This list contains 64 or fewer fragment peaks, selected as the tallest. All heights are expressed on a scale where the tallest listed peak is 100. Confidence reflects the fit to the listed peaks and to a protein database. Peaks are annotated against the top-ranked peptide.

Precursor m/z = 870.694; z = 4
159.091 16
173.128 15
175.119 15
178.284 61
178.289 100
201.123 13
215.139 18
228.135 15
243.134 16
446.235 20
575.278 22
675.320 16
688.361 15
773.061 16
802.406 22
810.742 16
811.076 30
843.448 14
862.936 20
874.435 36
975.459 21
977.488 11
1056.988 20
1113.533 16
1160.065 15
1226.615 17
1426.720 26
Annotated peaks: 175.119 is y1 | 446.235 is y4 | 575.278 is y5 | 688.361 is y6 | 802.406 is y7 | 1426.720 is y13 | 977.488 is y18^2+
Sequence: AKNALATIAQAQEESLGDNKPADDLLNLEGVDR
Posterior probability: 90%
PTMs: none
Formula: C146H243N43O55
Cleavages seen: 7 of 32
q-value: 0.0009
Order not fixed by the main ion series: A1-S15, L16-K20, P21-L26, G30-D32

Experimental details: Origin (species): Escherichia coli. Recorded for this sample: run type: fraction series; strain: K12; material: affinity pull-down eluate from cell lysate; genotype: SPA-tagged yacL; treatment: anti-FLAG pull-down, bait YacL; extract: sulfo-SDA crosslinked tryptic peptides, peptide size exclusion fraction; fraction: SEC fraction 06. The peptides result from digestion with trypsin. Which instrument? Orbitrap Fusion Lumos.